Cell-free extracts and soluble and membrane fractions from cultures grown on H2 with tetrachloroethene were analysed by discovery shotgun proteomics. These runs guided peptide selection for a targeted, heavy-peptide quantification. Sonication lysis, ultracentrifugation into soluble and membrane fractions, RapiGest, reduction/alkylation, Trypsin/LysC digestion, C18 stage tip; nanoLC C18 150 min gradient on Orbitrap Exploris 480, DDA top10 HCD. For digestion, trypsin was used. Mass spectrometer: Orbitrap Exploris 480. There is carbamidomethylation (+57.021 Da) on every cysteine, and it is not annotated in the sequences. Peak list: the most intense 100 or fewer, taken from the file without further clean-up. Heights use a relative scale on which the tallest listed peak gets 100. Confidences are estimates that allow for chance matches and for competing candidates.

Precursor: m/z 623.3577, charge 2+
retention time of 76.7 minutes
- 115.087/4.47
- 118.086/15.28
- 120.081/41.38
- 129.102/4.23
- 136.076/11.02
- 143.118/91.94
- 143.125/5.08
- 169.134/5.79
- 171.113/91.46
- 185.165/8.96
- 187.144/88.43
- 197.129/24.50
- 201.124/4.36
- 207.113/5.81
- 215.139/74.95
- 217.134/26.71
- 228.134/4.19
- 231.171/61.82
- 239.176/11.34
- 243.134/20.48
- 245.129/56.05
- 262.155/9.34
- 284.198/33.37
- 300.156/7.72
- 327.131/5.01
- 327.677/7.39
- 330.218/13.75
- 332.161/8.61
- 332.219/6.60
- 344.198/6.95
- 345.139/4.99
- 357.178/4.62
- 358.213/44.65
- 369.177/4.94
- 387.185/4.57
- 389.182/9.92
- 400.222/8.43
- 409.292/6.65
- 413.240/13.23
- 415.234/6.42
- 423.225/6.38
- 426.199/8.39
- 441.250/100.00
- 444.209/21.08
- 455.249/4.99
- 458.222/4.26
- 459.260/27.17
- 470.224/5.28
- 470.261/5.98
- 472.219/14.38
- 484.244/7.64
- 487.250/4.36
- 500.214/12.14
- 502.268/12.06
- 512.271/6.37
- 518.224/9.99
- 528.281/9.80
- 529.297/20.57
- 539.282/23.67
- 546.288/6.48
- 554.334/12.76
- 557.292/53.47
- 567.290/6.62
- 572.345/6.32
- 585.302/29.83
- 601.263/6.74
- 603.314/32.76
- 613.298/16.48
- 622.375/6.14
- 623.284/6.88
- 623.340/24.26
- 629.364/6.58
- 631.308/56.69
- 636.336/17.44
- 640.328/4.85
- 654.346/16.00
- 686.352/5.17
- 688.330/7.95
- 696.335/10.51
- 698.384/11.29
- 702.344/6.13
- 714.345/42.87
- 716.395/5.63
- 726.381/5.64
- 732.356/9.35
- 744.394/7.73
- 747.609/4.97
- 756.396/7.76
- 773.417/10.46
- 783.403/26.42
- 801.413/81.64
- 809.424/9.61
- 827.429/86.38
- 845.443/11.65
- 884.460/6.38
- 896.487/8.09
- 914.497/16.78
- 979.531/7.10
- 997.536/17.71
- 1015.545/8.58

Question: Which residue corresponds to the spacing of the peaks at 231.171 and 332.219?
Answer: Observed difference: 101.048. Matching residue: threonine (T). Residue mass: 101.048.

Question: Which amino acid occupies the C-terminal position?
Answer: Residue: valine (V).

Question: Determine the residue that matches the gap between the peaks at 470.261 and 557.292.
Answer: Peak-to-peak difference 87.031; matches serine (S), residue mass 87.032.

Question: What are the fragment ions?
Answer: 118.086 = y1 | 231.171 = y2 | 332.219 = y3 | 171.113 = b2 | 284.198 = b3 | 413.240 = b4 | 470.261 = b5 | 557.292 = b6 | 654.346 = b7 | 801.413 = b8 | 914.497 = b9 | 1015.545 = b10 | 539.282 = b6-H2O | 636.336 = b7-H2O | 783.403 = b8-H2O | 896.487 = b9-H2O | 997.536 = b10-H2O | 143.118 = a2 | 529.297 = a6 | 773.417 = a8 | 300.156 = int(IEG) | 332.161 = int(SPF) | 358.213 = int(PFI) | 387.185 = int(IEGS) | 389.182 = int(GSPF) | 459.260 = int(PFIT) | 572.345 = int(PFITL) | 120.081 = Imm-F

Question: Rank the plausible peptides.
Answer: AVIEGSPFITLV, 99%